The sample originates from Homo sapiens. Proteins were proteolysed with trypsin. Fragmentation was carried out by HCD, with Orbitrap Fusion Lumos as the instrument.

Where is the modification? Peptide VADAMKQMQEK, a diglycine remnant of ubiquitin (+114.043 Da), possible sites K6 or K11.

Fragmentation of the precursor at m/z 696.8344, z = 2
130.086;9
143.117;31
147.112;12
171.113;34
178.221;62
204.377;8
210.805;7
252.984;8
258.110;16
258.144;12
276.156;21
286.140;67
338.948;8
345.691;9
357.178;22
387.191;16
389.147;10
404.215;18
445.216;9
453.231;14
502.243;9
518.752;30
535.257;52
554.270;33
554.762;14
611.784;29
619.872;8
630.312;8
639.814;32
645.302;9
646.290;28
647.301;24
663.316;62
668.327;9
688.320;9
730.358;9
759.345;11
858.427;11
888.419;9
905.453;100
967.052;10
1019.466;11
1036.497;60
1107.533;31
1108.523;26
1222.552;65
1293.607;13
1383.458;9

The modification is on K6: VADAMK(+114.04)QMQEK. The fragment evidence, y2 at 276.156, y4 at 535.257 and y5 at 663.316, agrees with K6 but not with K11.

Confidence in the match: near certain, 99%
Explained peaks:
905.453 y6
286.140 b3
1222.552 y9
663.316 y5
1036.497 y7
535.257 y4
171.113 b2
554.270 y8++
143.117 a2
1107.533 y8
518.752 y7++
611.784 y9++
646.290 y5-NH3
647.301 y10++
357.178 b4
276.156 y2
404.215 y3
258.110 int QE
387.191 y3-NH3
453.231 y6++
1293.607 y10
258.144 a3
147.112 y1
1019.466 y7-NH3
389.147 int MQE
688.320 prec-NH3++
730.358 b6
645.302 y5-H2O
130.086 y1-NH3
888.419 y6-NH3
502.243 int MK(+114.04)Q